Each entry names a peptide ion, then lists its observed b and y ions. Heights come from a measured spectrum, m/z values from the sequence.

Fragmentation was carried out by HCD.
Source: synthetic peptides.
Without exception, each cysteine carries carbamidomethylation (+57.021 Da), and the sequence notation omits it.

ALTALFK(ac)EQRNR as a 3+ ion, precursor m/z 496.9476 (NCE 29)
175.119	2	y1
185.128	9	b2
286.176	3	b3
287.164	2	y4(2+)
436.738	3	y6(2+)
510.273	14	y7(2+)
566.815	28	y8(2+)
602.333	29	y9(2+)
652.857	100	y10(2+)
657.862	12	b11(2+)
709.399	2	y11(2+)

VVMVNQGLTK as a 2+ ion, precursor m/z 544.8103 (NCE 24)
147.113	2	y1
199.144	41	b2
248.160	3	y2
330.185	11	b3
418.266	3	y4
429.253	3	b4
445.742	22	y8(2+)
495.276	7	y9(2+)
546.325	3	y5
660.367	26	y6
759.436	29	y7
890.476	100	y8
989.545	7	y9

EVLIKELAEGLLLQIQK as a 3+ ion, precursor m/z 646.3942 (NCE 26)
147.113	19	y1
229.118	18	b2
275.171	12	y2
315.203	6	y5(2+)
342.202	9	b3
371.745	17	y6(2+)
388.255	15	y3
428.287	3	y7(2+)
455.286	4	b4
456.797	1	y8(2+)
516.314	38	y4
521.319	2	y9(2+)
541.808	14	b10(2+)
598.350	13	b11(2+)
629.398	100	y5
654.892	9	b12(2+)
711.434	3	b13(2+)
712.424	1	b6
741.948	15	y13(2+)
742.482	77	y6
775.464	1	b14(2+)
798.490	16	y14(2+)
825.508	4	b7
832.006	1	b15(2+)
855.032	36	y15(2+)
896.545	8	b8
912.588	28	y8
1025.588	6	b9
1041.630	8	y9
1082.609	26	b10
1112.667	3	y10
1195.693	19	b11
1308.777	5	b12

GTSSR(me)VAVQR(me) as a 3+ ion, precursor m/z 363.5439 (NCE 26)
159.076	5	b2
189.135	3	y1
317.193	5	y2
378.746	1	y6(2+)
416.262	6	y3
422.262	14	y7(2+)
465.778	100	y8(2+)
487.299	4	y4
516.301	1	y9(2+)
586.367	3	y5

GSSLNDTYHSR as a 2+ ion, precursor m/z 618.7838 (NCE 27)
145.061	4	b2
175.119	7	y1
232.093	8	b3
262.151	26	y2
345.177	7	b4
399.210	26	y3
446.699	19	y7(2+)
459.220	3	b5
503.241	30	y8(2+)
546.757	57	y9(2+)
562.273	24	y4
574.247	5	b6
590.273	13	y10(2+)
663.321	39	y5
675.294	3	b7
778.348	43	y6
892.391	100	y7
975.417	11	b9
1005.475	15	y8
1062.449	3	b10
1092.507	7	y9

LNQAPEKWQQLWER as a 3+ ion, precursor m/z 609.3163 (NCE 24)
228.134	16	b2
304.162	2	y2
356.193	12	b3
427.230	10	b4
490.241	7	y3
523.264	1	y7(2+)
548.283	1	b9(2+)
587.312	5	y8(2+)
603.325	10	y4
612.312	2	b10(2+)
651.833	3	y9(2+)
700.359	100	y10(2+)
731.383	7	y5
735.878	42	y11(2+)
799.907	32	y12(2+)
856.929	11	y13(2+)
859.442	4	y6
1045.521	3	y7

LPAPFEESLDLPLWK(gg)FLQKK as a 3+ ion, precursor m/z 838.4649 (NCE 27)
147.113	6	y1
211.144	22	b2
275.208	8	y2
282.181	23	b3
651.390	22	y9(2+)
655.345	6	b6
707.932	18	y10(2+)
765.446	6	y11(2+)
865.504	10	y13(2+)
905.557	6	y6
930.025	16	y14(2+)
994.546	13	y15(2+)
1068.080	15	y16(2+)
1091.636	10	y7
1099.531	27	b10
1116.607	100	y17(2+)
1152.125	42	y18(2+)
1200.652	9	y19(2+)
1204.720	8	y8
1212.615	10	b11
1301.773	19	y9

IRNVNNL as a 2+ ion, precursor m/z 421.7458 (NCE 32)
132.102	25	y1
246.145	15	y2
270.192	17	b2
299.177	6	b5(2+)
384.235	44	b3
483.304	80	b4
597.347	100	b5
711.390	56	b6

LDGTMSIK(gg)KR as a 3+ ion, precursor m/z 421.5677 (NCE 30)
175.119	13	y1
229.118	11	b2
273.180	1	y3(2+)
286.140	1	b3
303.214	11	y2
329.722	2	y4(2+)
373.238	17	y5(2+)
438.758	31	y6(2+)
489.282	19	y7(2+)
517.792	78	y8(2+)
545.352	31	y3
575.306	100	y9(2+)
658.436	22	y4
745.468	60	y5
876.508	24	y6
977.556	2	y7

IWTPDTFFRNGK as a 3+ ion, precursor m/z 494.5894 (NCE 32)
147.113	3	y1
204.134	3	y2
300.171	19	b2
318.177	3	y3
384.711	1	y6(2+)
401.218	3	b3
435.235	15	y7(2+)
474.278	6	y4
492.749	11	y8(2+)
541.275	100	y9(2+)
582.795	12	b9(2+)
591.799	53	y10(2+)
621.347	18	y5
668.328	2	b11(2+)
684.838	5	y11(2+)
768.415	16	y6
869.463	25	y7
984.490	22	y8
1081.542	24	y9

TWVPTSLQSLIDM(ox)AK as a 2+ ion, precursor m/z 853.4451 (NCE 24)
288.134	84	b2
365.185	2	y3
387.203	33	b3
480.212	6	y4
593.296	2	y5
660.347	100	y12(2+)
706.380	2	y6
709.882	31	y13(2+)
785.419	1	b7
793.412	5	y7
921.471	5	y8
1034.555	3	y9
1121.587	4	y10
1222.635	3	y11
1319.688	99	y12
1418.756	10	y13

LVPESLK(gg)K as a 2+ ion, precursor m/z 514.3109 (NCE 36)
147.113	6	y1
213.160	15	b2
389.251	42	y2
408.235	100	y6(2+)
502.335	13	y3
589.367	76	y4
718.409	54	y5
815.462	70	y6
914.531	1	y7